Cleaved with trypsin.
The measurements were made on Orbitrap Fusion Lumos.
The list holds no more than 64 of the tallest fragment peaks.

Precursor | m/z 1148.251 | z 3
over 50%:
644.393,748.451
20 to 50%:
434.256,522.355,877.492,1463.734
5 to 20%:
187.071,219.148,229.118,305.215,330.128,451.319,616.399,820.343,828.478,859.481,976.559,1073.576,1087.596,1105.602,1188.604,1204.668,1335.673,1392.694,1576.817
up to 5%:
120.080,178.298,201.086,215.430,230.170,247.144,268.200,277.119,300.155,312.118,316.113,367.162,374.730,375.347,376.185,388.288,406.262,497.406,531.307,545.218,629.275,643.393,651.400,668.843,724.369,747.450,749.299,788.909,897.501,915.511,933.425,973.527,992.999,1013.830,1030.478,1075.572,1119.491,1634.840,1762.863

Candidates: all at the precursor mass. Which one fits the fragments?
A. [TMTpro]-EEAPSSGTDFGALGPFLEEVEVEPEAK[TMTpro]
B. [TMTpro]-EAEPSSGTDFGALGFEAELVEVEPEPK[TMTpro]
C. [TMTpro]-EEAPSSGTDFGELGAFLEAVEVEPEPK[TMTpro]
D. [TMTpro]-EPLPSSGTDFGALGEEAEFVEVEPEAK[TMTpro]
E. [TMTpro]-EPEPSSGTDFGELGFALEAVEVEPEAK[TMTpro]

Best fit: D
The matched b and y ions number 10 for A, 2 for B, 2 for C, 21 for D and 11 for E.

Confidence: 99%
Peak annotations:
451.319: y1
522.355: y2
651.400: y3
748.451: y4
374.730: y4 2+
877.492: y5
976.559: y6
1105.602: y7
1204.668: y8
434.256: b1
531.307: b2
644.393: b3
828.478: b5
915.511: b6
1073.576: b8
1188.604: b9
1335.673: b10
1392.694: b11
1463.734: b12
1576.817: b13
1762.863: b15
859.481: y5-H2O
1087.596: y7-H2O
897.501: b6-H2O
406.262: a1
616.399: a3
187.071: int GE
201.086: int EA
219.148: int FV-CO
229.118: int VE
247.144: int FV
277.119: int EF
300.155: int LGE
312.118: int EEA-H2O
316.113: int GEE
330.128: int EEA
376.185: int EFV
545.218: int PSSGTD
120.080: imm F
305.215: whole tag